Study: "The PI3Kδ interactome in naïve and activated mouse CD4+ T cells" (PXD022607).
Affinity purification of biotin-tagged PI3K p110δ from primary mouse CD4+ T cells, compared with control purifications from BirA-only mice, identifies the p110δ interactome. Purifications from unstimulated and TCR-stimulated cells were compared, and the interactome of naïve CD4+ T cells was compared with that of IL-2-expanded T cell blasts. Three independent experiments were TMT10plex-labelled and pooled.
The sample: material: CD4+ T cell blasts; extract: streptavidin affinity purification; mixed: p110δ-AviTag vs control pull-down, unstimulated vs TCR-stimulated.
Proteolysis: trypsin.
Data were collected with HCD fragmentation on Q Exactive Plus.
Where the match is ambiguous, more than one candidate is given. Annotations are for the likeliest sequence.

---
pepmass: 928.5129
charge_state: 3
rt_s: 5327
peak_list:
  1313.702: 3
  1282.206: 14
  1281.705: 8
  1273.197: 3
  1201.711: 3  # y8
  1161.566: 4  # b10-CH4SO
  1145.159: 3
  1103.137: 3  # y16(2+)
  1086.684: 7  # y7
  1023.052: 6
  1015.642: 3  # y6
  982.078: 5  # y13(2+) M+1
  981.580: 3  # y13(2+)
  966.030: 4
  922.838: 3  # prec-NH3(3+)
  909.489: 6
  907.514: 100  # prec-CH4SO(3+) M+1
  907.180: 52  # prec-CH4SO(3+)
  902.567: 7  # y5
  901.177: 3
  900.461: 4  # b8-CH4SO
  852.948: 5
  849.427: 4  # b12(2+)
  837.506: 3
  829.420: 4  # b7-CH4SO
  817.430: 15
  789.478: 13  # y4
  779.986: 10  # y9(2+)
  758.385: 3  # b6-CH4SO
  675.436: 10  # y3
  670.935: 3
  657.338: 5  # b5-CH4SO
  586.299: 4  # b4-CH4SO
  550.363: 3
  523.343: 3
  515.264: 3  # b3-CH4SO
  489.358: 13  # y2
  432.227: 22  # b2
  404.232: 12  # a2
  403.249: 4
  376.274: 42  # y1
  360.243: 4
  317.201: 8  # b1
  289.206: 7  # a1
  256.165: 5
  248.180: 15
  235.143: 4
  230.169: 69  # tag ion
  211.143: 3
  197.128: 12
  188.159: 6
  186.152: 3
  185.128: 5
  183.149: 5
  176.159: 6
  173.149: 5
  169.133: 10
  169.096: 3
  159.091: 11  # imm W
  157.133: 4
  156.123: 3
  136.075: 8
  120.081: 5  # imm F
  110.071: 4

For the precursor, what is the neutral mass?
Computed: 2782.517 Da. Method: (m/z − 1.00728) × 3.

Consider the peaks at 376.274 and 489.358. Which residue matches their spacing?
The match is leucine or isoleucine (L/I): gap 113.084, residue mass 113.084.

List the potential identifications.
[TMT6plex]-SN[Deamidated]M[Oxidation]AATAAFNK[TMT6plex]DALLNWLK[TMT6plex] 95%

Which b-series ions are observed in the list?
b1, b2 and b12.

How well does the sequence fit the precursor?
The calculated m/z equals 928.5172; accordingly, the error equals -4.6 ppm.